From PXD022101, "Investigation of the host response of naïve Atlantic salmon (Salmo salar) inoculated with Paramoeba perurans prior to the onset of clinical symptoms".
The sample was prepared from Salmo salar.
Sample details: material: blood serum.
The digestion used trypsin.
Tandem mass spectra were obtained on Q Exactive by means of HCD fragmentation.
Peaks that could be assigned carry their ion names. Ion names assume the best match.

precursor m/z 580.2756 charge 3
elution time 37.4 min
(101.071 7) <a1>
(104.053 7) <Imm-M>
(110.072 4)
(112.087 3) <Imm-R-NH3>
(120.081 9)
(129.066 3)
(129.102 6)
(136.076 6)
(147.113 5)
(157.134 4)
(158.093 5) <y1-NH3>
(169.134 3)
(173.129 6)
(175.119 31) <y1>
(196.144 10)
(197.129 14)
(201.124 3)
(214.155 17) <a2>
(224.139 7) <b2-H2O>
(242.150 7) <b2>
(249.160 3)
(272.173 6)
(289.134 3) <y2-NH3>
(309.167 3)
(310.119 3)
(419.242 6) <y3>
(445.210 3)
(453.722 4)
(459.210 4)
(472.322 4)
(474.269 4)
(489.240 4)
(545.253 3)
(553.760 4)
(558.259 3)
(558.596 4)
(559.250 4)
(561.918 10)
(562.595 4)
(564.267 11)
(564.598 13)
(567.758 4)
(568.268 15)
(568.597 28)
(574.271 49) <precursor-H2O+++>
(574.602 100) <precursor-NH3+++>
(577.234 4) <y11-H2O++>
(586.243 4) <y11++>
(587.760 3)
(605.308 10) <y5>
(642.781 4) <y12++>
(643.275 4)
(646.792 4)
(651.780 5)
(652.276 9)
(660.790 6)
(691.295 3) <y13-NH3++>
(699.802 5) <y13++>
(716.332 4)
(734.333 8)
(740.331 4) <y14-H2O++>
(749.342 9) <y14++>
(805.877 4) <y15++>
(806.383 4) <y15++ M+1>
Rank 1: QLVNLPSGSAEGEIMR plus a calcium ion in place of two protons (+37.947 Da), site not determined - 0.90
Protein match: Complement C5 isoform X1 (c5, A0A1S3PRG9)
Position in protein: 1014-1029
Species: Salmo salar